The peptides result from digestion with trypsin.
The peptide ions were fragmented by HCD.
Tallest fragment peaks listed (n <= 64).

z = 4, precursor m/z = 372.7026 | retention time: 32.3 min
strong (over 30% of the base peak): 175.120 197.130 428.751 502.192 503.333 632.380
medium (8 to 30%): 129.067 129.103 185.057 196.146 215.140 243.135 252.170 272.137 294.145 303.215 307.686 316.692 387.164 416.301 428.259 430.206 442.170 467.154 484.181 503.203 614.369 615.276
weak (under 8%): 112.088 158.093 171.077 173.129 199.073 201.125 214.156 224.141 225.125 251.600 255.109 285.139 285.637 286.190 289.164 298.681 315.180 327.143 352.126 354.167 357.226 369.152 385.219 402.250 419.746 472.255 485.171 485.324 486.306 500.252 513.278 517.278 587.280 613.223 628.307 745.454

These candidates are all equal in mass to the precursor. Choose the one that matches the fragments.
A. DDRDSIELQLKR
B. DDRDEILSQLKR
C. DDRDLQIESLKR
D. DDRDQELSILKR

Candidate C, DDRDLQIESLKR. Matching b and y ions: 6 for A, 6 for B, 12 for C and 6 for D.

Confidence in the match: 95%
What each peak is: 112.09 imm R-NH3, 158.09 y1-NH3, 173.13 int(SL-CO), 175.12 y1, 201.13 int(SL), 215.14 int(IE-CO), 225.13 int(IE-H2O), 243.14 int(IE), 251.60 b4++, 252.17 y4++, 272.14 int(DR), 286.19 y2-NH3, 303.22 y2, 307.69 y5-H2O++, 316.69 y5++, 369.15 b3-H2O, 385.22 int(RDL), 387.16 b3, 416.30 y3, 428.26 y7-H2O++, 428.75 y7-NH3++, 484.18 b4-H2O, 485.32 y4-H2O, 486.31 y4-NH3, 500.25 int(DRDL), 502.19 b4, 503.33 y4, 513.28 int(RDLQ), 587.28 a5, 614.37 y5-H2O, 615.28 b5, 632.38 y5, 745.45 y6